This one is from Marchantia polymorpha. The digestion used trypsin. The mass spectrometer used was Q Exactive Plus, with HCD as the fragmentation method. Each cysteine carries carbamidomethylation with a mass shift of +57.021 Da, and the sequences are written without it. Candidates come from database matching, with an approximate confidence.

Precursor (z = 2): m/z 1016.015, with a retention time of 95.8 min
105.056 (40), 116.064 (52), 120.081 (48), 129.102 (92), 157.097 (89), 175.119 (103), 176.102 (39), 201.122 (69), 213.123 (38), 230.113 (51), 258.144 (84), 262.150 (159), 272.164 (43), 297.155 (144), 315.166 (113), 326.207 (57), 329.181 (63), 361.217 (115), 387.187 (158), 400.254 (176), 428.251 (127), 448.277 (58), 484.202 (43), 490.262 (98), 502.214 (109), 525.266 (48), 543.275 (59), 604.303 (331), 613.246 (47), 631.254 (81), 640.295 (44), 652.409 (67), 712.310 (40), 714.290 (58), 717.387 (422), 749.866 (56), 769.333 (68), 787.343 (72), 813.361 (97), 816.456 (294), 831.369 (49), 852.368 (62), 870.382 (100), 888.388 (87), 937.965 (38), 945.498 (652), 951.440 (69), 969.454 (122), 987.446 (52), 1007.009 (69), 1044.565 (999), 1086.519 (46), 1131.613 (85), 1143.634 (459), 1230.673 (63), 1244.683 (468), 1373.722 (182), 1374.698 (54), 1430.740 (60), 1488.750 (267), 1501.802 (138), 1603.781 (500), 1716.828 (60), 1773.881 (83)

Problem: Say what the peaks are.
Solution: [(175.119, "y1"), (262.150, "y2"), (361.217, "y3"), (490.262, "y4"), (604.303, "y5"), (717.387, "y6"), (816.456, "y7"), (945.498, "y8"), (1044.565, "y9"), (1143.634, "y10"), (1244.683, "y11"), (1373.722, "y12"), (1488.750, "y13"), (1603.781, "y14"), (1773.881, "y16"), (937.965, "y17^2"), (157.097, "b2"), (258.144, "b3"), (315.166, "b4"), (428.251, "b5"), (543.275, "b6"), (787.343, "b8"), (888.388, "b9"), (1086.519, "b11"), (297.155, "b4-H2O"), (525.266, "b6-H2O"), (640.295, "b7-H2O"), (769.333, "b8-H2O"), (870.382, "b9-H2O"), (969.454, "b10-H2O"), (129.102, "a2"), (400.254, "a5"), (1007.009, "precursor-H2O^2"), (201.122, "int(VT)"), (387.187, "int(TGLD)")]

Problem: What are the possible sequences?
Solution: GVTGLDDETVVEVLNEVSR
P(correct): 0.99
Next best: n/a

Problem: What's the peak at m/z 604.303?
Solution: The peak at m/z 604.303 belongs to y5, i.e. the last 5 residues (NEVSR), charge 1+.

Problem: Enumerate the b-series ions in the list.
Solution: b2, b3, b4, b5, b6, b8, b9 and b11.